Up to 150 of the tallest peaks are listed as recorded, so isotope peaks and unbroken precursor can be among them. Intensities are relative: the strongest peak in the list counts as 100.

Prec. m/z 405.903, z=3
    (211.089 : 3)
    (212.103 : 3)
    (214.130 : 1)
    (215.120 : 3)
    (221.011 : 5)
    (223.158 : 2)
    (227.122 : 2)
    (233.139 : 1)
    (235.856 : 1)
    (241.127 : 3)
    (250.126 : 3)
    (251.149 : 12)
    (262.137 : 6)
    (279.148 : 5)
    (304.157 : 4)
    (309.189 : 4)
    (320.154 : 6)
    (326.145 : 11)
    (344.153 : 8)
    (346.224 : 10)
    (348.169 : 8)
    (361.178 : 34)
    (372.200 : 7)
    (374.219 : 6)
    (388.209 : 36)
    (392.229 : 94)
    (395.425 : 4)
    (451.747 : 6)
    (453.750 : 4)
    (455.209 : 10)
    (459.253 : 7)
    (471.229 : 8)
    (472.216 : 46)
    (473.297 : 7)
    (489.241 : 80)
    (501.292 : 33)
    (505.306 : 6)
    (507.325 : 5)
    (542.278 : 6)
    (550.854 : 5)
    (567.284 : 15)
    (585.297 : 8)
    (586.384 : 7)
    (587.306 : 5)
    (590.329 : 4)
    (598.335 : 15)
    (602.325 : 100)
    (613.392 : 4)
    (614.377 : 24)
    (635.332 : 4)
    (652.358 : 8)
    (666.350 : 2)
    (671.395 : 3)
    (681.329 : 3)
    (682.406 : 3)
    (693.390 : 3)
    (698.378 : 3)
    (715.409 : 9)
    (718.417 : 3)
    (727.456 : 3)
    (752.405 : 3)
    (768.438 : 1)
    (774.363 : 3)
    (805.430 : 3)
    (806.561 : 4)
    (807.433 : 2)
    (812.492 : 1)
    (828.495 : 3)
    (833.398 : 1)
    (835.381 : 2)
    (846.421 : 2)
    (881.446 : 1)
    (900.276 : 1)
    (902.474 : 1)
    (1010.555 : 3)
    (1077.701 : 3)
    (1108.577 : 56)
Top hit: HLHLIIQGER
Chance of being right: 0.99
PTMs: none
Elemental formula: C54H90N18O14
Calculated mass: 1214.6884 Da
Share of listed intensity explained: 52%
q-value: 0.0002
Source protein: Cap-specific mRNA (nucleoside-2'-O-)-methyltransferase 2 (Cmtr2, Q8BWQ4)
Location: 749-758
Observed mass: 1214.687 Da
Identified fragments: a2 at 223.16, b2-H2O at 233.14, b2 at 251.15, y2 at 304.16, y3-NH3 at 344.15, y3 at 361.18, b3 at 388.21, y4-H2O at 471.23, y4-NH3 at 472.22, a4 at 473.30, y4 at 489.24, b4 at 501.29, y5-NH3 at 585.30, a5 at 586.38, y5 at 602.33, b5 at 614.38, y6-NH3 at 698.38, y6 at 715.41, b6 at 727.46, y7 at 828.50

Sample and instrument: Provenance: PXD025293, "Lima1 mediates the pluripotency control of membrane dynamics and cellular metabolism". Organism(s): Mus musculus. Experimental condition: treatment: proximity-dependent biotinylation of Lima1 interactors; extract: anti-biotin antibody enrichment of biotinylated peptides. Protein digestion was performed with trypsin. Acquisition was done on timsTOF Pro. The peak lists were processed by MaxQuant, which moves fragments of known charge to their 1+ m/z.